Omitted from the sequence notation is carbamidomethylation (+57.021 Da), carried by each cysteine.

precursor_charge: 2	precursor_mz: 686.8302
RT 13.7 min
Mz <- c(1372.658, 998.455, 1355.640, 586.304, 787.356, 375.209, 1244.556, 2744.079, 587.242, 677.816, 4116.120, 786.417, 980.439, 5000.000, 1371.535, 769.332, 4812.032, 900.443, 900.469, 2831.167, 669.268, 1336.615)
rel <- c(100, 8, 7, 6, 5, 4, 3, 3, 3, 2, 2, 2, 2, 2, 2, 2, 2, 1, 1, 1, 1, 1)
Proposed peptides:
1. KGDGNDVTPNPMK (90%)
Matched intensity: 83%
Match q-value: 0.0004
Neutral mass: 1371.646 Da
Assignments:
| m/z | ion |
|---|---|
| 375.209 | y3 |
| 586.304 | y5 |
| 587.242 | b6 |
| 786.417 | y7 |
| 787.356 | b8 |
| 980.439 | b10-H2O |
| 998.455 | b10 |
| 1244.556 | y12 |
| 1372.658 | precursor |

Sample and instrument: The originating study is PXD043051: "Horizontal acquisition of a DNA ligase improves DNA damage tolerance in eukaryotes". Origin (species): Adineta vaga. Sample conditions: material: whole animal soluble protein extract. Enzyme: trypsin. MS used: timsTOF Pro.